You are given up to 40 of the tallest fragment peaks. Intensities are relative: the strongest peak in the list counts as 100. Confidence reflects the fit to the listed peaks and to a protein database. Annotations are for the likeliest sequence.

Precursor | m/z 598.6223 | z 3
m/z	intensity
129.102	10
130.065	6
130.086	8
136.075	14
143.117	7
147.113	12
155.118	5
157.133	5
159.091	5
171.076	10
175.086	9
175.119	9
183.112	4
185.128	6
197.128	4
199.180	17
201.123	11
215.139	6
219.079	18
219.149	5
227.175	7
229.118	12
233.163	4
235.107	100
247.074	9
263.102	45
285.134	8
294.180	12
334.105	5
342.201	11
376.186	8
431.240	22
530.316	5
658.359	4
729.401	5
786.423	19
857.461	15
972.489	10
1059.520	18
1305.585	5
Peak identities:
129.102	y1-H2O
130.086	y1-NH3
147.113	y1
199.180	internal LL-CO
201.123	internal LD-CO
219.079	internal MS
227.175	internal LL
229.118	internal LD
235.107	a2
247.074	internal DM
263.102	b2
285.134	internal HF
294.180	y2
334.105	internal DMS
342.201	internal LLD
376.186	b3
431.240	y3
729.401	y6
786.423	y7
857.461	y8
972.489	y9
1059.520	y10
1305.585	y12
Best candidate: DFLLDMSDAGAQVHFK (99%)
Molecular formula: C80H120N20O25S
Share of listed intensity explained: 78%
Cleavages seen: 11 of 15
Observed mass: 1792.845 Da
Stretches of unproven order: D1-F2, D5-M6, A11-V13

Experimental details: The sample: organism: human gut metagenome; material: feces. Digestion of the proteins employed trypsin. The instrument used was Q Exactive HF.